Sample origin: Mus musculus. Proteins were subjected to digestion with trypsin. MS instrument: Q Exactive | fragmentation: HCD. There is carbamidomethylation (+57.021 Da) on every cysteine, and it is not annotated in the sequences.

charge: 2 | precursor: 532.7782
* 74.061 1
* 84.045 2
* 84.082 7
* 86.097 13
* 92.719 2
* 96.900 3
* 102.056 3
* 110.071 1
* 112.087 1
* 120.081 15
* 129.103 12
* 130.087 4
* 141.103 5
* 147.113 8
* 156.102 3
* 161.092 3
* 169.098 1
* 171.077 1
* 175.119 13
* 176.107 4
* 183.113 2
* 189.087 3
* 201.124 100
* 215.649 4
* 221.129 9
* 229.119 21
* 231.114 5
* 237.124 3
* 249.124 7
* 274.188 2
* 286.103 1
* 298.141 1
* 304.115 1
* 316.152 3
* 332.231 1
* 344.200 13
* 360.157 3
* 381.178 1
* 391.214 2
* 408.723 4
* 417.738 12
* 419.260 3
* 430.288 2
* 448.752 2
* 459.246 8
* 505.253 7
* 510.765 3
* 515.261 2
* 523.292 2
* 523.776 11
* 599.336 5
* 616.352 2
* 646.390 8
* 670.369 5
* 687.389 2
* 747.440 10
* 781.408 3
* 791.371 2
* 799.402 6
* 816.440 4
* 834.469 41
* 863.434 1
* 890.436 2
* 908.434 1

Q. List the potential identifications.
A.
  FTEAGERVR (prob. 99%)

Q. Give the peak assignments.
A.
74.061,immonium T
84.045,immonium E-18
102.056,immonium E
112.087,immonium R-17
120.081,immonium F
175.119,y1
221.129,a2
231.114,b2-18
249.124,b2
274.188,y2
344.200,y6(2+)
360.157,b3-18
408.723,y7(2+)
430.288,y3
459.246,y8(2+)
523.776,parent-18(2+)
599.336,y5-17
616.352,y5
670.369,y6-17
687.389,y6
791.371,b7
799.402,y7-17
816.440,y7
890.436,b8